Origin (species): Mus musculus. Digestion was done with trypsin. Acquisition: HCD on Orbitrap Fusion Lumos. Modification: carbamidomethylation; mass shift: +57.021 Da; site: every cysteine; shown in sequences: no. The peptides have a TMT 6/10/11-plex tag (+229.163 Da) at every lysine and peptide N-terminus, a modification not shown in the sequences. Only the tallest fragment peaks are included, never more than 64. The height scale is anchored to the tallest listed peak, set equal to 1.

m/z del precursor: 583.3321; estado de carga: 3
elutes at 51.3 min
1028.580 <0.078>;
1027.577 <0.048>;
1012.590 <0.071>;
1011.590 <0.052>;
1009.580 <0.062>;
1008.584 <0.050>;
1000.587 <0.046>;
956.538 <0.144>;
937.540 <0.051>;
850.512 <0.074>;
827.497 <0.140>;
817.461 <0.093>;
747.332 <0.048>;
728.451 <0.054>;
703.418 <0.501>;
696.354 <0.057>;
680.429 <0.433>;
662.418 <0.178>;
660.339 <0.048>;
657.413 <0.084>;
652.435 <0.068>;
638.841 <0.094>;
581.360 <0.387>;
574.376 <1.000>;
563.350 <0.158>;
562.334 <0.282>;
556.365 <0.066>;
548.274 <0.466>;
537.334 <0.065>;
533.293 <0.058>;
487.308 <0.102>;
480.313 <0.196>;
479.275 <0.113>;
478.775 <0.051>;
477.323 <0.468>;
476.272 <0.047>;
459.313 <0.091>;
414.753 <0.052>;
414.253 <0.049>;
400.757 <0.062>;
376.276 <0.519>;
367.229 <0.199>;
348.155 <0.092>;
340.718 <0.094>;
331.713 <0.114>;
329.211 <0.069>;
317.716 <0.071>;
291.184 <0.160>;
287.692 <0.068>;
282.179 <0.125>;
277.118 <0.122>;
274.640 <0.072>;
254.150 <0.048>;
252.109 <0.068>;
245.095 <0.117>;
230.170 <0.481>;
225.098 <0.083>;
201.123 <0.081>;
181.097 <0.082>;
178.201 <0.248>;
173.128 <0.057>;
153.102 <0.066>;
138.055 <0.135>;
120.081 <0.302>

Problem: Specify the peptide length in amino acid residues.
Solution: The peptide is 11 residues long.

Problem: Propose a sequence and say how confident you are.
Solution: HLTVFEAM(ox)PTK, probability 0.99

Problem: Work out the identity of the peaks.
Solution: 574.376 y3; 376.276 y1; 230.170 cleaved tag; 477.323 y2; 680.429 b4; 581.360 b3; 120.081 immonium F; 367.229 b1; 480.313 b2; 662.418 b4-H2O; 291.184 b3^2; 563.350 b3-H2O; 956.538 b6; 827.497 b5; 282.179 b3-H2O^2; 277.118 internal FE; 245.095 internal M(ox)P; 331.713 b4-H2O^2; 340.718 b4^2; 348.155 internal FEA; 459.313 y2-H2O; 657.413 y4-CH4SO; 201.123 internal TV; 652.435 a4; 287.692 y3^2; 556.365 y3-H2O; 173.128 internal TV-CO; 728.451 y5-CH4SO; 414.753 b5^2 13C; 478.775 b6^2; 414.253 b5^2; 1027.577 b7

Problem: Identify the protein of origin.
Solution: Inhibitor of carbonic anhydrase (Inhca, Q9DBD0), residues 226 to 236.

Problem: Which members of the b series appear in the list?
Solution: b1, b2, b3, b4, b5, b6 and b7.

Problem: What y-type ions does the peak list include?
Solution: y1, y2 and y3.